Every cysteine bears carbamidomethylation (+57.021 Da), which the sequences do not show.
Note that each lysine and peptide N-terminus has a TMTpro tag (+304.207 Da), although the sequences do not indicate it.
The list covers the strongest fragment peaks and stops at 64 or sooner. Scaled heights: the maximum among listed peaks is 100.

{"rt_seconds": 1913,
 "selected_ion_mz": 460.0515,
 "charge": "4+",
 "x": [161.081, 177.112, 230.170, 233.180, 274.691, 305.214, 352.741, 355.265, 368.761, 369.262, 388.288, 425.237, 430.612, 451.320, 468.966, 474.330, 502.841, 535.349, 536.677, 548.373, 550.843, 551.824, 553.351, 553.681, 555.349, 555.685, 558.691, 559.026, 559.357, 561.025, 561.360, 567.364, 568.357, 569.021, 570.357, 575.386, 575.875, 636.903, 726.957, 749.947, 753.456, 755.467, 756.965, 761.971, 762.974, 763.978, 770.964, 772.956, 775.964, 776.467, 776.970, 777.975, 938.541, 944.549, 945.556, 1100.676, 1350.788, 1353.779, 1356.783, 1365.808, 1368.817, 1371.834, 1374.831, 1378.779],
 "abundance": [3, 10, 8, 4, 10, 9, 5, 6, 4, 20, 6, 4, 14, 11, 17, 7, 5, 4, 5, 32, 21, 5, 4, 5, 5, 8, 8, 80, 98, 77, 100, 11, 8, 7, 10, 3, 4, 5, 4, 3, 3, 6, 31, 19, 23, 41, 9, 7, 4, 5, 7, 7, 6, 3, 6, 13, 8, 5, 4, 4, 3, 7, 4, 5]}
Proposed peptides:
1. KPLGERPK - 99%
Precursor mass error: +0.1 ppm
Share of listed intensity explained: 19%
Protein: La-related protein 7 (Larp7, Q05CL8)
Measured neutral mass: 1836.177 Da
Peaks accounted for: 274.691: y2++ | 305.214: cleaved tag | 352.741: y3++ | 369.262: b1++ | 430.612: b6+++ | 451.320: y1 | 474.330: b3++ | 502.841: b4++ | 548.373: y2 | 550.843: y7++ | 567.364: b5++ | 636.903: b6-NH3++ | 1100.676: y7

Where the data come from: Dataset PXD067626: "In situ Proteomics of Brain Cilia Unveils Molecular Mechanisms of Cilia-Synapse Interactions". Sample: Mus musculus. Sample details: extract: streptavidin-enriched biotinylated proteins; fraction: fraction 10. Proteins were proteolysed with trypsin. The data were collected using HCD fragmentation.